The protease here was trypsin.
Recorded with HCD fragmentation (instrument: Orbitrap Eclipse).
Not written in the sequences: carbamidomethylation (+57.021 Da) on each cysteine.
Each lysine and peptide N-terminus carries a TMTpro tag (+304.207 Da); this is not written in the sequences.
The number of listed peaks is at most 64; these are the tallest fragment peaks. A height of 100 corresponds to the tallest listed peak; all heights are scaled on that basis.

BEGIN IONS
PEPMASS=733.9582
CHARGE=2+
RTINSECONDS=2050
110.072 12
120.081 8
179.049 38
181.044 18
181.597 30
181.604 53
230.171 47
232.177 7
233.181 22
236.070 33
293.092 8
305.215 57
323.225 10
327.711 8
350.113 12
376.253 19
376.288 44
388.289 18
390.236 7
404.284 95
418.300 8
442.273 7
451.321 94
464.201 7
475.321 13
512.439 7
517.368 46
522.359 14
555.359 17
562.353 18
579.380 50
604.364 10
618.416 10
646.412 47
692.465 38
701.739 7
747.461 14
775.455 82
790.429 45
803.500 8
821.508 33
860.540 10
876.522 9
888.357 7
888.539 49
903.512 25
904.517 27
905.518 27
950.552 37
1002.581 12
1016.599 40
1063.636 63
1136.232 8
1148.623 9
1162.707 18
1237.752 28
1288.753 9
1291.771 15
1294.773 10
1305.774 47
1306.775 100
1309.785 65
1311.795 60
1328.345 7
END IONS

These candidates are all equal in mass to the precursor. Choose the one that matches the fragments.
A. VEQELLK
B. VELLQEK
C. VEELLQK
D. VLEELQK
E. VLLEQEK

D fits best.

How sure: almost certain, 98%
Interpreted peaks:
305.215: tag ion
376.288: a(1)
404.284: b(1)
451.321: y(1)
517.368: b(2)
562.353: y(2)-NH3
579.380: y(2)
618.416: a(3)
646.412: b(3)
692.465: y(3)
747.461: a(4)
775.455: b(4)
803.500: y(4)-H2O
821.508: y(4)
860.540: a(5)
888.539: b(5)
950.552: y(5)
1016.599: b(6)
1063.636: y(6)